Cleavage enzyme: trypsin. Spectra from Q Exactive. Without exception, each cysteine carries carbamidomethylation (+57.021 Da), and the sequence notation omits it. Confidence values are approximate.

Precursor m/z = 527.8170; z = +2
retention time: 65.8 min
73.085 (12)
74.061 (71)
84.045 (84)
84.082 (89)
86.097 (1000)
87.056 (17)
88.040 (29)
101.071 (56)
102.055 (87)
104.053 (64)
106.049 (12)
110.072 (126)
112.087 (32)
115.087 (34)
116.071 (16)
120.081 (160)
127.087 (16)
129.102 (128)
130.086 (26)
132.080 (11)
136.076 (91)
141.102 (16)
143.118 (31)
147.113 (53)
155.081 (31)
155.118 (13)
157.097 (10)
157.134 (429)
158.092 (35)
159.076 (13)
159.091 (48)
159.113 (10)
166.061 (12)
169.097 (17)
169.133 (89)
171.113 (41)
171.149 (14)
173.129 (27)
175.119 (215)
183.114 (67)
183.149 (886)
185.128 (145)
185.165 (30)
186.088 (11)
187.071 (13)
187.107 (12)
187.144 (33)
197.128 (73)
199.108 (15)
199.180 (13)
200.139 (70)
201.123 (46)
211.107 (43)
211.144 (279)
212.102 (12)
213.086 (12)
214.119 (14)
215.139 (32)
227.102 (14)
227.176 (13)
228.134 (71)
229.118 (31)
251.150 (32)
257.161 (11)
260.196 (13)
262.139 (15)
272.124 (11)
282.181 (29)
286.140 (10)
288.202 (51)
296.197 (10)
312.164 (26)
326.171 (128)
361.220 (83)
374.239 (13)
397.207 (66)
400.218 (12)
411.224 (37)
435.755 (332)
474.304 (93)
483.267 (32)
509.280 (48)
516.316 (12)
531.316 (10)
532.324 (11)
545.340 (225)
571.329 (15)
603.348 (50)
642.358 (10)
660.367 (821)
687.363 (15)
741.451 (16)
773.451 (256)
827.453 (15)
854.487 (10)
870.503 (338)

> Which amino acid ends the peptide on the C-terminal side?
It is arginine (R).

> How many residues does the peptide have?
Number of residues: 10.

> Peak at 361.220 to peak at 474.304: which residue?
That is a gap of 113.084, so it matches leucine or isoleucine (L/I) (residue mass 113.084).

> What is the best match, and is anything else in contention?
ALPIDALSVR, secure, 99%

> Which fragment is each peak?
86.10	immonium L/I
183.15	int LP-CO
660.37	y6
157.13	a2
870.50	y8
435.76	y8(2+)
211.14	int LP
773.45	y7
545.34	y5
175.12	y1
185.13	b2
326.17	int PID
474.30	y4
361.22	y3
183.11	int LS-H2O
397.21	int PIDA
201.12	int LS
158.09	y1-NH3
112.09	immonium R-NH3
229.12	int ID
282.18	b3
88.04	immonium D
173.13	int LS-CO
169.10	int SV-H2O
187.07	int DA
159.08	int DA-CO
187.11	int SV
257.16	y2-NH3
159.11	int SV-CO
642.36	y6-H2O

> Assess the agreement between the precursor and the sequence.
m/z (calc) = 527.8164; error = +1.1 ppm.

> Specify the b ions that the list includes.
b2 and b3.

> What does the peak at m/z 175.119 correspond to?
That's y1 at m/z 175.119, in other words the last residue (R), charge 1+.